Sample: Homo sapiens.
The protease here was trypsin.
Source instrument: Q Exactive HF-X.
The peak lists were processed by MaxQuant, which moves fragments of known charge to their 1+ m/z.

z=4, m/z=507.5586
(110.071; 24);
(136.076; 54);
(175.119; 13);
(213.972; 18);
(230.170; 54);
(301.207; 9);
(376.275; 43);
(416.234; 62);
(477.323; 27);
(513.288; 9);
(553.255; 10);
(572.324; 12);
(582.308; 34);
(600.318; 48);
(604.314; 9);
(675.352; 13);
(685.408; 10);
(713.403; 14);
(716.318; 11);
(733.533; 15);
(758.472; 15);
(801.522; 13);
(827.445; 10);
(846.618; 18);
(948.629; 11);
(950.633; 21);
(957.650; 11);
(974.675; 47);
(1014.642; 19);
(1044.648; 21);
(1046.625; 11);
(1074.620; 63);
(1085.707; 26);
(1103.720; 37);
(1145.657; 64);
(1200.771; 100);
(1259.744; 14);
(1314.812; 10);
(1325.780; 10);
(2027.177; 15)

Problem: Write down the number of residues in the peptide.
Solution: The peptide has 12 residues.

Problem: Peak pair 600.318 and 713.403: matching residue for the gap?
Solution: Gap 113.085: leucine or isoleucine (L/I), residue mass 113.084.

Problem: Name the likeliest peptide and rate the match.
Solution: (tmt)-ADPSLNPEQLK(tmt)K(tmt) (99%)

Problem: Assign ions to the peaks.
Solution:
y1+	376.28
y2+	733.53
y3+	846.62
y4+	974.68
y5+	1103.72
y6+	1200.77
y7+	1314.81
b1+	301.21
b2+	416.23
b3+	513.29
b4+	600.32
b5+	713.40
b6+	827.45
y4-NH3+	957.65
y5-H2O+	1085.71
b4-H2O+	582.31
a4+	572.32
a5+	685.41
tag ion	230.17